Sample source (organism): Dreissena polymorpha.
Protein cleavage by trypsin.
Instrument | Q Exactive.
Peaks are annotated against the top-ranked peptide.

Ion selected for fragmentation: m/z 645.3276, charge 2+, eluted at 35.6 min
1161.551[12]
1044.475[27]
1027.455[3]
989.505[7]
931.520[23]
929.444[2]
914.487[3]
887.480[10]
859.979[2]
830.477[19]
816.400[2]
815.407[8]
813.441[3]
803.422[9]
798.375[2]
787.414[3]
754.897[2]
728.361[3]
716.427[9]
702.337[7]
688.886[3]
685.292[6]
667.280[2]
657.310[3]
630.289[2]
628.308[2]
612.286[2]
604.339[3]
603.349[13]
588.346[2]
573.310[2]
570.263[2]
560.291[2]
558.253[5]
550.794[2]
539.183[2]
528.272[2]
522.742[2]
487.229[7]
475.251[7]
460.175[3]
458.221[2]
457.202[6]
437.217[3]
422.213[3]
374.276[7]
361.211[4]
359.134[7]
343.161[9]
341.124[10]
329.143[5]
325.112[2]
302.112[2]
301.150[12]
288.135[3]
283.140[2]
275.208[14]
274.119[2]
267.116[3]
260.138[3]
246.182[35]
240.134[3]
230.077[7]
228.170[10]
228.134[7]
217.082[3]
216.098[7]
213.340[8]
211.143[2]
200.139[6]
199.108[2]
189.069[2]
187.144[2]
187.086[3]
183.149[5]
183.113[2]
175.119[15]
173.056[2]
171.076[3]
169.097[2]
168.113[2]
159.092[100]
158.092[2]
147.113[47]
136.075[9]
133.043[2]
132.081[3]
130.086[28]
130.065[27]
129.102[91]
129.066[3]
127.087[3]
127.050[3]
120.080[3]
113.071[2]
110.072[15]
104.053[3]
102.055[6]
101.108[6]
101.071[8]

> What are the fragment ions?
101.07 = a1, 101.11 = imm K, 129.10 = y1-H2O, 130.09 = y1-NH3, 147.11 = y1, 200.14 = a2, 228.13 = b2, 228.17 = y2-H2O, 246.18 = y2, 329.14 = int(NDV), 343.16 = b3, 361.21 = y3, 458.22 = y4-NH3, 475.25 = y4, 522.74 = b9²⁺, 798.38 = b7-NH3, 815.41 = b7, 929.44 = b8, 1027.46 = b9-NH3, 1044.48 = b9

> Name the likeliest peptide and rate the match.
QVDTRTNNDVK - almost certain

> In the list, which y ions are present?
y1, y2, y3 and y4.